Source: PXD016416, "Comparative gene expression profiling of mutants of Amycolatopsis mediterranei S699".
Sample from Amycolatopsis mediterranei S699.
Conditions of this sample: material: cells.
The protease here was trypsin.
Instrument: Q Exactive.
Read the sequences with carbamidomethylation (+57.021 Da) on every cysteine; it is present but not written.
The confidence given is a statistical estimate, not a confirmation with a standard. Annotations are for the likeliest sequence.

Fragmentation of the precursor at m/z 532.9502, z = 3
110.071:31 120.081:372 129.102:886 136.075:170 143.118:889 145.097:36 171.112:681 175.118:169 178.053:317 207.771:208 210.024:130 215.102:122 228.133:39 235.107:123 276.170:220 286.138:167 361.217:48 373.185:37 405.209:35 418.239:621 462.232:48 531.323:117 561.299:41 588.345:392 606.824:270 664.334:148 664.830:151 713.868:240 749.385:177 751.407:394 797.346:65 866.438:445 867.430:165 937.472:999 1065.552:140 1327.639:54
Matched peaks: [(175.118, "y1"), (361.217, "y3"), (418.239, "y4"), (531.323, "y5"), (588.345, "y6"), (751.407, "y7"), (866.438, "y8"), (937.472, "y9"), (606.824, "y11^2"), (664.334, "y12^2"), (713.868, "y13^2"), (749.385, "y14^2"), (171.112, "b2"), (143.118, "a2"), (215.102, "int(VD)"), (228.133, "int(GIG)"), (276.170, "int(FK)"), (286.138, "int(AVD)"), (462.232, "int(DFKA)"), (120.081, "immonium F"), (136.075, "immonium Y"), (664.830, "y12^2 isotope")]
Suggested sequence: VAVDFKADYGIGSVR (99%)
Mods: none; Theoretical neutral mass: 1595.8308 Da; Precursor mass error: -1.2 ppm; Share of listed intensity explained: 75%; Backbone bonds with an ion: 12 of 14